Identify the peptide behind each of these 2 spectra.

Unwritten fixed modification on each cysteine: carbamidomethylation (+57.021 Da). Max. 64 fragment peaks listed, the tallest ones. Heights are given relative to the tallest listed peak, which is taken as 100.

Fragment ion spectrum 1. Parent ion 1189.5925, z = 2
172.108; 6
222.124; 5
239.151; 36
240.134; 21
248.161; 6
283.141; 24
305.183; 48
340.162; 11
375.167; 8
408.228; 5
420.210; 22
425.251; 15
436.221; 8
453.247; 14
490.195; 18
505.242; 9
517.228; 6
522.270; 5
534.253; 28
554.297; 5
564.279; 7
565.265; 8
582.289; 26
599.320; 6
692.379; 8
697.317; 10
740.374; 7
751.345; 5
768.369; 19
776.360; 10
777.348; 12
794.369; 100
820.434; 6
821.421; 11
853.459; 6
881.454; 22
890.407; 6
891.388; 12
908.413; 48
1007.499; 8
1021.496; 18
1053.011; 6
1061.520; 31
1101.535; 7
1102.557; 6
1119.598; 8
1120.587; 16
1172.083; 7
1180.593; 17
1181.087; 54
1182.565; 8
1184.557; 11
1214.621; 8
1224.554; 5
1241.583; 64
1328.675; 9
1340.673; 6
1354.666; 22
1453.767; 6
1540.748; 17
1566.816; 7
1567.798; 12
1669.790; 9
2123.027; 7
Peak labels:
248.161	y2
305.183	y3
420.210	y4
534.253	y5
697.317	y6
794.369	y7
908.413	y8
1021.496	y9
1184.557	y10
1241.583	y11
1354.666	y12
1540.748	y13
1669.790	y14
1061.520	y19++
517.228	y5-NH3
776.360	y7-H2O
777.348	y7-NH3
890.407	y8-H2O
891.388	y8-NH3
1224.554	y11-NH3
1053.011	y19-NH3++
239.151	b2-H2O
240.134	b2-NH3
522.270	b5-NH3
692.379	b7-NH3
820.434	b8-H2O
821.421	b8-NH3
1007.499	b9-NH3
1119.598	b10-H2O
1120.587	b10-NH3
1340.673	b12-NH3
1566.816	b14-H2O
1567.798	b14-NH3
1180.593	precursor-H2O++
1181.087	precursor-NH3++
283.141	internal-PGQ
340.162	internal-PGQG
375.167	internal-NPY
453.247	internal-PGQGL
490.195	internal-PYND
582.289	internal-PGQGLE
Leading candidate: QKPGQGLEWIGYINPYNDGTK
Confidence: 99%
Monoisotopic mass: 2377.1703 Da
Precursor error: +0.1 ppm
Residues the ladder does not order: Q1-K2, P3-L7, T20-K21

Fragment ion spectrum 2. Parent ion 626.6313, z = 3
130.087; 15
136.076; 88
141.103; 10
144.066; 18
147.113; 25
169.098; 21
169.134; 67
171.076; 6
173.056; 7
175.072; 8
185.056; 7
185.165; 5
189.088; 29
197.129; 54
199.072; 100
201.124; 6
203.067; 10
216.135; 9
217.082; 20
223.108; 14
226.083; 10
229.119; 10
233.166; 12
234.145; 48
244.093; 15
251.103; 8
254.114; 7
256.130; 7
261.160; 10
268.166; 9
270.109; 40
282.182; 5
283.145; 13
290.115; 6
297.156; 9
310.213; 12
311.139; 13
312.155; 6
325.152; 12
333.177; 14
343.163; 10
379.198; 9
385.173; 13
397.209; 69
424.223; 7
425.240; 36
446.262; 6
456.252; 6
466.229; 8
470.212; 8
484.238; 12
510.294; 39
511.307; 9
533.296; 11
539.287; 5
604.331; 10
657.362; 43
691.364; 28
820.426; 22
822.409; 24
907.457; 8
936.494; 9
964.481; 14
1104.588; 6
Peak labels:
147.113	y1
234.145	y2
397.209	y3
510.294	y4
657.362	y5
820.426	y6
907.457	y7
964.481	y8
217.082	b2
385.173	b4
484.238	b5
130.087	y1-NH3
216.135	y2-H2O
379.198	y3-H2O
822.409	y15-H2O++
199.072	b2-H2O
270.109	b3-H2O
466.229	b5-H2O
189.088	a2
141.103	internal-AP-CO
169.098	internal-AP
169.134	internal-PV-CO
173.056	internal-DG
175.072	internal-DS-CO
185.056	internal-DS-H2O
197.129	internal-PV
201.124	internal-LD-CO
203.067	internal-DS
223.108	internal-SY-CO
229.119	internal-LD
233.166	internal-FI-CO
251.103	internal-SY
261.160	internal-FI
268.166	internal-APV
283.145	internal-YF-CO
310.213	internal-PVL
311.139	internal-YF
424.223	internal-YFI
425.240	internal-PVLD
136.076	immonium Y
Leading candidate: DTAPVLDSDGSYFIYSK
Confidence: 99%
Monoisotopic mass: 1876.8731 Da
Precursor error: -0.5 ppm
Residues the ladder does not order: D1-T2, A3-P4, L6-D9

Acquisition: Digestion: trypsin. Instrument = Q Exactive HF; fragmentation = HCD.